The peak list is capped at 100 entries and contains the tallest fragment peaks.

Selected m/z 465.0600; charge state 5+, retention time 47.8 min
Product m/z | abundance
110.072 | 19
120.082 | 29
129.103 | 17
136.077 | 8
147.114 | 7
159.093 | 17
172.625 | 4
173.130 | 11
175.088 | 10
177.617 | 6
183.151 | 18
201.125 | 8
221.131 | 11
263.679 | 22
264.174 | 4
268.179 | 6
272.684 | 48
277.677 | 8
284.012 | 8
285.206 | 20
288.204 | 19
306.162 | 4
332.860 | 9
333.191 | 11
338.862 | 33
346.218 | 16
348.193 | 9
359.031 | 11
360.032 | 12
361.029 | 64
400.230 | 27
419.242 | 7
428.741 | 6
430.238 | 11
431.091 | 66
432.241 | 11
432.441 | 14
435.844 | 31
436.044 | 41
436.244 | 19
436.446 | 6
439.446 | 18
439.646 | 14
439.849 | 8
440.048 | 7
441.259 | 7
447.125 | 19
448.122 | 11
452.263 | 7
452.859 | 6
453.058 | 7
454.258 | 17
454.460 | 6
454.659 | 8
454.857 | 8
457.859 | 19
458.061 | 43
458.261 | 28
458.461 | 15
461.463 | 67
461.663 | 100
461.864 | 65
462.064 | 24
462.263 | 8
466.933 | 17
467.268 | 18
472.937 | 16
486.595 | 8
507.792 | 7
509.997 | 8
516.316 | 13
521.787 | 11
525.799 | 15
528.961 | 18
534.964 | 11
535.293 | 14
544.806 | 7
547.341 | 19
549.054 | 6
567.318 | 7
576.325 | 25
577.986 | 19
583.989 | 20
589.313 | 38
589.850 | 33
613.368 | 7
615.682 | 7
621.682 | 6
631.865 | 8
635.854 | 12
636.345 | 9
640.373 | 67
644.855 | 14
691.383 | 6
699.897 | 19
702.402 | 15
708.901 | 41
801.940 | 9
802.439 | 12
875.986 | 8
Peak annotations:
- immonium H, 110.072
- immonium F, 120.082
- y1-H2O, 129.103
- y1, 147.114
- immonium W, 159.093
- b3-H2O++, 177.617
- b4-H2O++, 221.131
- b2-NH3, 268.179
- b5-H2O++, 277.677
- b2, 285.206
- b8+++, 348.193
- b4-H2O, 441.259
- p-H2O^5, 461.463
- p-NH3^5, 461.663
- p-NH3^5 13C, 461.864
- p-NH3^5 13C2, 462.064
- p-NH3^5 13C3, 462.263
- y11+++, 472.937
- y8++, 516.316
- b8++, 521.787
- y12+++, 534.964
- y4, 547.341
- y13+++, 583.989
- y9++, 589.850
- y14+++, 621.682
- y10-NH3++, 631.865
- y10++, 640.373
- y11-H2O++, 699.897
- b6-NH3, 702.402
- y11++, 708.901
- y12++, 801.940
- y12++ 13C, 802.439
Sequence: RKSSLFWHTFNRLTPFRK [90%]
PTMs: none | Calculated monoisotopic mass: 2320.2705 Da | Precursor error: -3.0 ppm | Protein match: Spermatogenesis-associated protein 13 (SPATA13, Q96N96) | Residues: 635-652 | Taxon: Homo sapiens | Order not shown by the fragments: R1-K2, N11-T14, P15-R17

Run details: The analysed material came from Homo sapiens. Peptides were generated by digestion with trypsin. Fragmentation type: HCD.